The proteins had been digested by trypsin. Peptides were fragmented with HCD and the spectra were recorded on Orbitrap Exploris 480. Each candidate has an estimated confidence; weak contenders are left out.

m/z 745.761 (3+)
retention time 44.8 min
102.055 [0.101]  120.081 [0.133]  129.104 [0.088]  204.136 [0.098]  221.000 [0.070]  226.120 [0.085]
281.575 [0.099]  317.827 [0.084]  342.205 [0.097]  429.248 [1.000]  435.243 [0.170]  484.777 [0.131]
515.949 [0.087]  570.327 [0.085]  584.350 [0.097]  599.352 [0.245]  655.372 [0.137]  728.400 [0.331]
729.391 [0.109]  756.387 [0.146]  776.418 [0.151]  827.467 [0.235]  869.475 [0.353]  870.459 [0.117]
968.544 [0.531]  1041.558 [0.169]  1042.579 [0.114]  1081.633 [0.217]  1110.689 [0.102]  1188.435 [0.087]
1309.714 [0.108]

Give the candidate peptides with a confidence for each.
AAAKELGDIVLIDVVEGIPQGK - 99%

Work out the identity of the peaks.
y2 204.136, y4 429.248, y6 599.352, y7 728.400, y8 827.467, y10 1041.558, b6 584.350, b8 756.387, b9 869.475, b9^2 435.243, b10 968.544, b10^2 484.777, b11 1081.633, b13^2 655.372, y1-H2O 129.104, int. PQ 226.120, int. LID 342.205, imm E 102.055

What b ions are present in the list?
b6, b8, b9, b10, b11 and b13.

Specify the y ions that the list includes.
y2, y4, y6, y7, y8 and y10.

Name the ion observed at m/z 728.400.
Identity of m/z 728.400: y7 - the last 7 residues (EGIPQGK), charge 1+.